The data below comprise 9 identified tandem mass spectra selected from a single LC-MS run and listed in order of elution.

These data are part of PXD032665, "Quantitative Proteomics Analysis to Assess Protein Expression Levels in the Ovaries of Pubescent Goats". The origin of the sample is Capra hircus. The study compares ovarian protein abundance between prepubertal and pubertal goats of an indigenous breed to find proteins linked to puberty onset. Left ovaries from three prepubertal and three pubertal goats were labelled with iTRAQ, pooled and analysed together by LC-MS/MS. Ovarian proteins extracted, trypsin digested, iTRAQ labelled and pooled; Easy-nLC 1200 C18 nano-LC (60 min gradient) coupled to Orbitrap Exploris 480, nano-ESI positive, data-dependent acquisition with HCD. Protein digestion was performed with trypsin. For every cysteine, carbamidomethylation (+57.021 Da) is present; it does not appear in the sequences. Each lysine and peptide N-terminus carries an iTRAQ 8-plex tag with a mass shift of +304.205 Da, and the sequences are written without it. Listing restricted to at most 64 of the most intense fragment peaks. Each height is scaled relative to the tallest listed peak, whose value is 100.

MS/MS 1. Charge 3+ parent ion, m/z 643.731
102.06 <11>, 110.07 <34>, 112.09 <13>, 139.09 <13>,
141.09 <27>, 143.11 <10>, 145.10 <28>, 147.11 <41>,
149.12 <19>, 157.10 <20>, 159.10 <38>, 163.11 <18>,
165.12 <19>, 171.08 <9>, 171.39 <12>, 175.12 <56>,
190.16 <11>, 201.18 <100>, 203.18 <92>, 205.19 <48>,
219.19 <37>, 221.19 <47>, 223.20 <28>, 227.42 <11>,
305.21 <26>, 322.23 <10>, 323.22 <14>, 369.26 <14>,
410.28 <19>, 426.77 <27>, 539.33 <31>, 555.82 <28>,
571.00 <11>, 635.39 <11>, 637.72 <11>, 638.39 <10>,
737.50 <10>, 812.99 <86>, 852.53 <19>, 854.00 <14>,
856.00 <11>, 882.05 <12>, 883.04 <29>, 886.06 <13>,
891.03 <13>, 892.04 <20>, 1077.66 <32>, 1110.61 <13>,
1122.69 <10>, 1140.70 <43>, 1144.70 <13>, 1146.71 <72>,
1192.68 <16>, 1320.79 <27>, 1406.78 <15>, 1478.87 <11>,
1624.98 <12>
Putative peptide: KDEEVLKR, probable
Explained intensity: 23%; Order not fixed by the main ion series: V5-K7
Matched peaks: 102.06 -> imm(E) | 112.09 -> imm(R-NH3) | 175.12 -> y1 | 305.21 -> cleaved tag | 369.26 -> b1++ | 410.28 -> y4++ | 426.77 -> b2++ | 539.33 -> y6++ | 555.82 -> b4++ | 637.72 -> p-H2O+++ | 737.50 -> b1 | 852.53 -> b2 | 1077.66 -> y6 | 1110.61 -> b4 | 1192.68 -> y7

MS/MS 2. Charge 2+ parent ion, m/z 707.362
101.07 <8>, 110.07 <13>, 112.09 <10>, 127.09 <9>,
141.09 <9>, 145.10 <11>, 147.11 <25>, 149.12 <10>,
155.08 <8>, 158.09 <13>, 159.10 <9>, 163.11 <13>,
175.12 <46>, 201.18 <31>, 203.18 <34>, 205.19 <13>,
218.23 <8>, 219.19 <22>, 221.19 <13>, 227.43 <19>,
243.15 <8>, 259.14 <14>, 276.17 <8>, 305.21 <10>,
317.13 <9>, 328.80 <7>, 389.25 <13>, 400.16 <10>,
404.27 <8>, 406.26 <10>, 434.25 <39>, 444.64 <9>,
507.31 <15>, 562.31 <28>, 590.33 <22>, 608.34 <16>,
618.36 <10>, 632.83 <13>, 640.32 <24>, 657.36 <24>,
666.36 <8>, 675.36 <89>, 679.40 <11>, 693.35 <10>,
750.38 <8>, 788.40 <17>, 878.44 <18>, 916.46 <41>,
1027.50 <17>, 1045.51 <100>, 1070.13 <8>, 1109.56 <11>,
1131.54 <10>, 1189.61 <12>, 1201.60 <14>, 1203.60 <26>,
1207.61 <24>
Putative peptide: EQMGQM(ox)LTR, confident
Explained intensity: 34%; Order not fixed by the main ion series: none
Matched peaks: 101.07 -> imm(Q) | 112.09 -> imm(R-NH3) | 158.09 -> y1-NH3 | 175.12 -> y1 | 259.14 -> y2-NH3 | 276.17 -> y2 | 389.25 -> y3 | 406.26 -> a1 | 434.25 -> b1 | 562.31 -> b2 | 675.36 -> p-CH4SO++ | 693.35 -> b3 | 750.38 -> b4 | 878.44 -> b5 | 916.46 -> y8-CH4SO

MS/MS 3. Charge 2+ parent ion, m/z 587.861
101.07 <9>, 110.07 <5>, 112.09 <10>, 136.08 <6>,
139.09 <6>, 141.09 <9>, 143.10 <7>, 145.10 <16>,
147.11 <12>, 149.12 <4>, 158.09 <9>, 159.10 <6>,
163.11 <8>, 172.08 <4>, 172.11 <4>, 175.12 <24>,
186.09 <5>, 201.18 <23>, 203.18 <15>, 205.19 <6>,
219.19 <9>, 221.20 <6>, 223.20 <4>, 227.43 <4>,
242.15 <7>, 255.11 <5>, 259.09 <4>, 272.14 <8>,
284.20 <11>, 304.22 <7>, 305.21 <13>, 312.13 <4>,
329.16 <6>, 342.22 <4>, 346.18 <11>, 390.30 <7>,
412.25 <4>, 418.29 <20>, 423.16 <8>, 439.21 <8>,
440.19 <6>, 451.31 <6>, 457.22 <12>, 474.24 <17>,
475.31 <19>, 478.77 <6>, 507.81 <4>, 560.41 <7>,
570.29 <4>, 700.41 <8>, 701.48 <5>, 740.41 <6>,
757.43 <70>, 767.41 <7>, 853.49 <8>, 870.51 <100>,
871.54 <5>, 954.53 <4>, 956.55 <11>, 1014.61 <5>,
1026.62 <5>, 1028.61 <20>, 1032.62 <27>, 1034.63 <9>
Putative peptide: IGLIQGNR, probable
Explained intensity: 38%; Order not fixed by the main ion series: G6-N7
Matched peaks: 101.07 -> imm(Q) | 112.09 -> imm(R-NH3) | 158.09 -> y1-NH3 | 175.12 -> y1 | 272.14 -> y2-NH3 | 284.20 -> GLI internal | 329.16 -> y3-NH3 | 346.18 -> y3 | 390.30 -> a1 | 412.25 -> GLIQ internal | 418.29 -> b1 | 457.22 -> y4-NH3 | 474.24 -> y4 | 475.31 -> b2 | 560.41 -> a3 | 570.29 -> y5-NH3 | 700.41 -> y6 | 701.48 -> b4 | 740.41 -> y7-NH3 | 757.43 -> y7

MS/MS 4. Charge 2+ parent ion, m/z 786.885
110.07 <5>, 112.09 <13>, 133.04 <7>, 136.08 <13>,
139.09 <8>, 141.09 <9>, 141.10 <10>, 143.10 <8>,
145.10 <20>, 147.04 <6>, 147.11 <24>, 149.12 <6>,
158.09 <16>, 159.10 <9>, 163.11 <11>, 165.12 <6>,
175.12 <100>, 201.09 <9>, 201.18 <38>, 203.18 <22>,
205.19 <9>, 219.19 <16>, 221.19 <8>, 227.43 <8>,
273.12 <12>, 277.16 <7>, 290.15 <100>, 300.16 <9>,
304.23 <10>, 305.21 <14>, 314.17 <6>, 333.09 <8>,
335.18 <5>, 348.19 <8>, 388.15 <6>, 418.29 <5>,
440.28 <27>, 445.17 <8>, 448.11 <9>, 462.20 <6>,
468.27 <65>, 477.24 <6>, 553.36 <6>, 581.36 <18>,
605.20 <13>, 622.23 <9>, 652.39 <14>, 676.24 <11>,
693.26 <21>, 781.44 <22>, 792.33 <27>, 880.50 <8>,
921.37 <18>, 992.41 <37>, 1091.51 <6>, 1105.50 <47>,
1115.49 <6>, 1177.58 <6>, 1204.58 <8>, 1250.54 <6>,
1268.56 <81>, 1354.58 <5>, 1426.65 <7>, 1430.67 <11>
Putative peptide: YLAEVACGDDR, confident
Explained intensity: 63%; Order not fixed by the main ion series: G8-D9
Matched peaks: 112.09 -> imm(R-NH3) | 133.04 -> imm(C(cam)) | 136.08 -> imm(Y) | 158.09 -> y1-NH3 | 175.12 -> y1 | 201.09 -> AE internal | 273.12 -> y2-NH3 | 290.15 -> y2 | 300.16 -> AEV internal | 305.21 -> cleaved tag | 314.17 -> LAE internal | 333.09 -> CGD internal | 388.15 -> y3-NH3 | 440.28 -> a1 | 445.17 -> y4-NH3 | 448.11 -> CGDD internal | 462.20 -> y4 | 468.27 -> b1 | 553.36 -> a2 | 581.36 -> b2 | 605.20 -> y5-NH3 | 622.23 -> y5 | 652.39 -> b3 | 676.24 -> y6-NH3 | 693.26 -> y6 | 781.44 -> b4 | 792.33 -> y7 | 880.50 -> b5 | 921.37 -> y8 | 992.41 -> y9 | 1105.50 -> y10

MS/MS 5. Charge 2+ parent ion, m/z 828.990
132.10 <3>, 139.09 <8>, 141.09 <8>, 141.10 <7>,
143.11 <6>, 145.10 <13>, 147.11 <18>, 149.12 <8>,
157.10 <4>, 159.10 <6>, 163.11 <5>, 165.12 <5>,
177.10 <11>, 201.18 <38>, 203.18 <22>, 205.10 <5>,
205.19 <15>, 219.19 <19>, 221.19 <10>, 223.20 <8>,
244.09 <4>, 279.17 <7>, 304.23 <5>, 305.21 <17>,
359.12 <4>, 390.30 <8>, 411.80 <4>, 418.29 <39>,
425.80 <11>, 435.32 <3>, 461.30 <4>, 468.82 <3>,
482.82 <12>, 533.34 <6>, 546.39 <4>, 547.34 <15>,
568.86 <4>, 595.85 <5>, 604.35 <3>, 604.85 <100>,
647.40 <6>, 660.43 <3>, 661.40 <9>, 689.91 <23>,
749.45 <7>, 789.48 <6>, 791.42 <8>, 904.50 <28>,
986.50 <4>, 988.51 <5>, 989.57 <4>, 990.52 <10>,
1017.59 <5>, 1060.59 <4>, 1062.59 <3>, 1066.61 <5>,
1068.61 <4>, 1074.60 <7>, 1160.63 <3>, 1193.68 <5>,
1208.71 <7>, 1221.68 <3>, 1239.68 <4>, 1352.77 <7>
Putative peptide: LKNEDLGFL, probable
Explained intensity: 39%; Order not fixed by the main ion series: K2-E4
Matched peaks: 132.10 -> y1 | 279.17 -> y2 | 305.21 -> cleaved tag | 359.12 -> NED internal | 390.30 -> a1 | 418.29 -> b1 | 547.34 -> b4++ | 595.85 -> b5-H2O++ | 604.85 -> b5++ | 661.40 -> b6++ | 689.91 -> b7++ | 791.42 -> KNED internal | 1208.71 -> b5 | 1221.68 -> y8-H2O | 1239.68 -> y8

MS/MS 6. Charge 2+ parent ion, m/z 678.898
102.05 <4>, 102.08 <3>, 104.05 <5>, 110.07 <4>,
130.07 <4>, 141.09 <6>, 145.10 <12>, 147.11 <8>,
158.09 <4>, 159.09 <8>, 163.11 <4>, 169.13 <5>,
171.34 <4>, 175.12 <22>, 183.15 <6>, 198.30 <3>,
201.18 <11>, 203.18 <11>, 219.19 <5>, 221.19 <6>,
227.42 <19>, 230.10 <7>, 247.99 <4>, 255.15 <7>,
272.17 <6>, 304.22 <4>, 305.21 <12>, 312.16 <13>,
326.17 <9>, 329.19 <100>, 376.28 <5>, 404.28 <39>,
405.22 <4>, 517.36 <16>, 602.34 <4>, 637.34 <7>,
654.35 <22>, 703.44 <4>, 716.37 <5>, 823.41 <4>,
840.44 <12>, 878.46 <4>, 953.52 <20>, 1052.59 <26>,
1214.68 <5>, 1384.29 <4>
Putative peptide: VLWPLDGPR, confident
Explained intensity: 62%; Order not fixed by the main ion series: P4-D6
Matched peaks: 158.09 -> y1-NH3 | 159.09 -> imm(W) | 175.12 -> y1 | 255.15 -> y2-NH3 | 272.17 -> y2 | 305.21 -> cleaved tag | 312.16 -> y3-NH3 | 326.17 -> PLD internal | 329.19 -> y3 | 376.28 -> a1 | 404.28 -> b1 | 517.36 -> b2 | 637.34 -> y6-NH3 | 654.35 -> y6 | 703.44 -> b3 | 823.41 -> y7-NH3 | 840.44 -> y7 | 953.52 -> y8

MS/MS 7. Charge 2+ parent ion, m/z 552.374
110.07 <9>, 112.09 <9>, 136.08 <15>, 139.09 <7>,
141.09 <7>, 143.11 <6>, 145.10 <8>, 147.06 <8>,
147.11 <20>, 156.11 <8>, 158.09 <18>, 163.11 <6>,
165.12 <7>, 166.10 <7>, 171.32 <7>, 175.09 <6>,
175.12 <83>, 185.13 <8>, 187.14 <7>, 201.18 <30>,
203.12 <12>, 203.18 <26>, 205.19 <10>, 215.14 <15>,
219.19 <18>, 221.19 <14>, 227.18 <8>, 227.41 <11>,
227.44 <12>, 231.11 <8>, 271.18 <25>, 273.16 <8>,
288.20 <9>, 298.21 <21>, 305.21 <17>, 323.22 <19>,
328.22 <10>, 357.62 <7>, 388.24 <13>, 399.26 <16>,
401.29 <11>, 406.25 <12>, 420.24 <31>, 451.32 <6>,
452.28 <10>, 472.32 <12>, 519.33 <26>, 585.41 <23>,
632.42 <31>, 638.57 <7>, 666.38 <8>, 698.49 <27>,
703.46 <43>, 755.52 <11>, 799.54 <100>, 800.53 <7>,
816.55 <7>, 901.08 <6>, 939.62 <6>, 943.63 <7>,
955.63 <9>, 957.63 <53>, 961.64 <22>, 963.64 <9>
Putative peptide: TLLAILR, confident
Explained intensity: 33%; Order not fixed by the main ion series: none
Matched peaks: 112.09 -> imm(R-NH3) | 158.09 -> y1-NH3 | 175.12 -> y1 | 271.18 -> y2-NH3 | 288.20 -> y2 | 298.21 -> LLA internal | 305.21 -> cleaved tag | 401.29 -> y3 | 406.25 -> b1 | 472.32 -> y4 | 585.41 -> y5 | 632.42 -> b3 | 698.49 -> y6 | 703.46 -> b4 | 816.55 -> b5

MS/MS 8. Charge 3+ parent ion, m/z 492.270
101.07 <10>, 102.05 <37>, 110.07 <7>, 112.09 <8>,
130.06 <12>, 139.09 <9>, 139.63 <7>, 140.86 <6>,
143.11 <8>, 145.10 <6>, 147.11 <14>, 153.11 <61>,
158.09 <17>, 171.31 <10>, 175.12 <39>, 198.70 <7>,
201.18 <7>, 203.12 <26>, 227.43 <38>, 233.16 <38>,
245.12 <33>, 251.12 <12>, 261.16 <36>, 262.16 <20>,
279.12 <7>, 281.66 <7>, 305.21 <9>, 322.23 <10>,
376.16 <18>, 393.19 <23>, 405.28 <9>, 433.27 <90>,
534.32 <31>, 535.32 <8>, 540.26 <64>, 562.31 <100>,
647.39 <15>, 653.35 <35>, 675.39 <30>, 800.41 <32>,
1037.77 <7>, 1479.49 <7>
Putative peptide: QELFLFMSR, confident
Explained intensity: 70%; Order not fixed by the main ion series: M7-S8
Matched peaks: 101.07 -> imm(Q) | 102.05 -> imm(E) | 112.09 -> imm(R-NH3) | 158.09 -> y1-NH3 | 175.12 -> y1 | 233.16 -> LF-CO internal | 245.12 -> y2-NH3 | 261.16 -> LF internal | 305.21 -> cleaved tag | 376.16 -> y3-NH3 | 393.19 -> y3 | 405.28 -> a1 | 433.27 -> b1 | 534.32 -> a2 | 540.26 -> y4 | 562.31 -> b2 | 647.39 -> a3 | 653.35 -> y5 | 675.39 -> b3 | 800.41 -> y6

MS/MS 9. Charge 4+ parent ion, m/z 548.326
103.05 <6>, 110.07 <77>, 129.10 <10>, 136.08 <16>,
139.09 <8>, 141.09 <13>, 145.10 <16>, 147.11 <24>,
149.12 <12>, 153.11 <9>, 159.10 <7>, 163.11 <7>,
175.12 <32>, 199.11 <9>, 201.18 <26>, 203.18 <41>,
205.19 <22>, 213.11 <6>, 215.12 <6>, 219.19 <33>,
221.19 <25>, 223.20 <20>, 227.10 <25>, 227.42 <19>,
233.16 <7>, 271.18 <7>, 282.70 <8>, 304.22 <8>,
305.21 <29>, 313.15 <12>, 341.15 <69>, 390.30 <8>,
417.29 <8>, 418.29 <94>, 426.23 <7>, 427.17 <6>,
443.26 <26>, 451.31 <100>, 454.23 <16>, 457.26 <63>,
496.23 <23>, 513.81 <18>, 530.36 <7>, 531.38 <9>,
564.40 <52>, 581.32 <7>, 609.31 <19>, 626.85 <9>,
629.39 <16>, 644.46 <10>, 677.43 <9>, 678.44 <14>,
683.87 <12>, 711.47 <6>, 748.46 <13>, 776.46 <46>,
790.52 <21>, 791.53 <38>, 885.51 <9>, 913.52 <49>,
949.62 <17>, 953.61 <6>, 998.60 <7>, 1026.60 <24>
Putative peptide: LPNFHIPENLFLK, confident
Explained intensity: 54%; Order not fixed by the main ion series: P2-N3, P7-E8
Matched peaks: 110.07 -> imm(H) | 199.11 -> PE-CO internal | 227.10 -> PE internal | 282.70 -> y2++ | 341.15 -> PEN internal | 390.30 -> a1 | 418.29 -> b1 | 451.31 -> y1 | 454.23 -> IPEN internal | 457.26 -> b5++ | 496.23 -> PNFH internal | 513.81 -> b6++ | 564.40 -> y2 | 626.85 -> b8++ | 629.39 -> b3 | 683.87 -> b9++ | 711.47 -> y3 | 748.46 -> a4 | 776.46 -> b4 | 913.52 -> b5 | 998.60 -> a6 | 1026.60 -> b6